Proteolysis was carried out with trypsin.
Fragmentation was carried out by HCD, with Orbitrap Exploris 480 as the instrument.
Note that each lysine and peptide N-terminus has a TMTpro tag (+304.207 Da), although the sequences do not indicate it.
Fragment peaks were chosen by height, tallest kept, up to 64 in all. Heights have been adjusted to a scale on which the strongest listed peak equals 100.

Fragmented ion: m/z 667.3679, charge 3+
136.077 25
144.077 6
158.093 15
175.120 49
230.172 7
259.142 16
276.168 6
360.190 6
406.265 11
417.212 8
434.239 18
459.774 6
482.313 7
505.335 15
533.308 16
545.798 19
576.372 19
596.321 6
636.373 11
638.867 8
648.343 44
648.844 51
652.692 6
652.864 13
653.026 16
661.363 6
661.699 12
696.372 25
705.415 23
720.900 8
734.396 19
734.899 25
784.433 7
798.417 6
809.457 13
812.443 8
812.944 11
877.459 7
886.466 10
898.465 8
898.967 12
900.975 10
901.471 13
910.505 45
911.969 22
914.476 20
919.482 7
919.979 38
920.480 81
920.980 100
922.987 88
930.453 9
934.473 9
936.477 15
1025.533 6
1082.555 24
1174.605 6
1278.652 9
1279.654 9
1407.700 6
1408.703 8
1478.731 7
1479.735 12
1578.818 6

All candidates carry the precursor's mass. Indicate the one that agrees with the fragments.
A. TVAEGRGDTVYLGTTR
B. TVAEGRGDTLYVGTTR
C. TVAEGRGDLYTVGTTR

Candidate B, TVAEGRGDTLYVGTTR.

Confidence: very high, 99%
Peak annotations: 648.84 = y12^2 iso1; 175.12 = y1; 910.51 = y8; 648.34 = y12^2; 734.90 = b11^2 iso1; 136.08 = immonium Y; 696.37 = y6; 1082.56 = y10; 705.42 = b4; 576.37 = b3; 545.80 = b8^2; 734.40 = b11^2; 434.24 = y4; 259.14 = y2-NH3; 533.31 = y5; 158.09 = y1-NH3; 505.34 = b2; 652.86 = b10^2; 809.46 = y7; 661.70 = prec-H2O^3 iso1; 812.94 = b13^2 iso1; 406.27 = b1; 1279.65 = y12-NH3 iso1; 1278.65 = y12-NH3; 812.44 = b13^2; 417.21 = y4-NH3; 1408.70 = y13-NH3 iso1; 1478.73 = y14-NH3; 596.32 = b9^2; 276.17 = y2; 360.19 = y3-NH3; 1025.53 = y9; 1174.61 = b9-NH3; 1407.70 = y13-NH3; 459.77 = b6^2; 661.36 = prec-H2O^3